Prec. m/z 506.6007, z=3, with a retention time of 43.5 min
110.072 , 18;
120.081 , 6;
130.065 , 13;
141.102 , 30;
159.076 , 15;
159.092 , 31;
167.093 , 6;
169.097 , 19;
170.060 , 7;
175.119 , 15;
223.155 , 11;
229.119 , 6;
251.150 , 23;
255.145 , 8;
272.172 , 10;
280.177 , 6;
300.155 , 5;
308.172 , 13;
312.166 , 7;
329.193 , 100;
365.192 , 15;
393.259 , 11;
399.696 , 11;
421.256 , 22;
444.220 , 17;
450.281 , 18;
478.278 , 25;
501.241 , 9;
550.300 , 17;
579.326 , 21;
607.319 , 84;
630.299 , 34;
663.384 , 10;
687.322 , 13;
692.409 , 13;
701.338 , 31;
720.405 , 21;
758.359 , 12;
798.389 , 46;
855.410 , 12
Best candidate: [+57.0215]-HLGLEIPAWDGPR
Certainty: weak
Alternative assignments: H[+57.0215]LGLEIPAWDGPR (very weak); HLGLE[+57.0215]IPAWDGPR (very weak)
Too few site-determining ions to place the modification firmly.
Fragment annotation (top candidate): 110.072 H immonium, 141.102 PA-CO internal, 159.092 W immonium, 167.093 a1+, 169.097 PA internal, 175.119 y1+, 255.145 y2-NH3+, 272.172 y2+, 280.177 a2+, 300.155 GLE internal, 308.172 b2+, 312.166 y3-NH3+, 329.193 y3+, 365.192 b3+, 399.696 y7++, 444.220 y4+, 450.281 a4+, 478.278 b4+, 579.326 a5+, 607.319 b5+, 630.299 y5+, 692.409 a6+, 701.338 y6+, 720.405 b6+, 798.389 y7+

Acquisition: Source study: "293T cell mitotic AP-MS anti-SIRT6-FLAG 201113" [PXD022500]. organism=Homo sapiens. Sample details: strain: HEK293T; material: cells; treatment: paclitaxel (mitotic arrest); time: mitosis; medium: DMEM with 10% fetal bovine serum; extract: anti-FLAG immunoprecipitation, in-gel digest. Protease: trypsin. Tandem mass spectra were obtained on Q Exactive HF by means of HCD fragmentation.